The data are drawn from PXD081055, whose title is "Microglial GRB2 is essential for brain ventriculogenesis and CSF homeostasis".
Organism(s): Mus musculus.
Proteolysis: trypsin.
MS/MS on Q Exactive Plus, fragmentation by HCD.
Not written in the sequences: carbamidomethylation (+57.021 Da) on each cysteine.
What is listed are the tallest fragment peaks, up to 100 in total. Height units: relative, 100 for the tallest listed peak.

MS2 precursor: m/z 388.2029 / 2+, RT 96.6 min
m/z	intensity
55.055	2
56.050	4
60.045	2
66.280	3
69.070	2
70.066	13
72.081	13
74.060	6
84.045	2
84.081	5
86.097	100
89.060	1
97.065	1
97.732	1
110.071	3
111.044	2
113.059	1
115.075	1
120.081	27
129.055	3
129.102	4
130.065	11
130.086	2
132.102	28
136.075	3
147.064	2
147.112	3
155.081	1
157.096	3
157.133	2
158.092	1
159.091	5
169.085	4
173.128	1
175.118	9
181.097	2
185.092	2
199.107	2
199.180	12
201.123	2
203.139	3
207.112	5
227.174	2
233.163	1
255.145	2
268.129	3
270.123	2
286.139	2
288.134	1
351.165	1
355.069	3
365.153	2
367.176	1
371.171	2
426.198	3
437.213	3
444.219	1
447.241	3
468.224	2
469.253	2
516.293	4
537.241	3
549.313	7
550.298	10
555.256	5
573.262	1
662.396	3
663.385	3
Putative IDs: no confident match
Neutral mass: 774.391 Da